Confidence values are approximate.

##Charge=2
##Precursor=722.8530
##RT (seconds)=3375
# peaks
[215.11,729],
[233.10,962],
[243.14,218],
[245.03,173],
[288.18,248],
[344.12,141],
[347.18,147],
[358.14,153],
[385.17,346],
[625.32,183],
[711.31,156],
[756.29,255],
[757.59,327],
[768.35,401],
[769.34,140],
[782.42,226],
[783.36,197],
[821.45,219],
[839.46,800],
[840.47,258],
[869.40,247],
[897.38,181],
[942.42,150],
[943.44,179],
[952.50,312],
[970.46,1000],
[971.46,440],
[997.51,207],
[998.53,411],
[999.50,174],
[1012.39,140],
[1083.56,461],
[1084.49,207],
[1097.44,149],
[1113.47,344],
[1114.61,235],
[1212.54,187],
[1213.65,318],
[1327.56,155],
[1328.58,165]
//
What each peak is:
233.10 y2
943.44 y8
215.11 b2
768.35 b7
839.46 b8
970.46 b9
1083.56 b10
1212.54 b11
1327.56 b12
344.12 y3-H2O
385.17 b4-H2O
821.45 b8-H2O
952.50 b9-H2O
288.18 a3
942.42 a9
769.34 b7 M+1
840.47 b8 M+1
971.46 b9 M+1
1084.49 b10 M+1
Peptide call: TLTSVHEAMLEDV
Match confidence: very strong
Next best: none found
Mods: none; Intensity explained: 61%; Bond coverage: 8 of 12; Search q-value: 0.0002; Termini: one end was not made by the enzyme; Residues whose order the peaks leave open: T1-L2, T3-V5, H6-E7

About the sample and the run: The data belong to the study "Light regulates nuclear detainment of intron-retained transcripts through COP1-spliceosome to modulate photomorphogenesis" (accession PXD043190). In terms of species, the sample is from Arabidopsis thaliana. Proteolysis was carried out with trypsin. Instrument used: Orbitrap Fusion. Fragmentation used: HCD. Expect fragment mass errors of up to 0.5 m/z.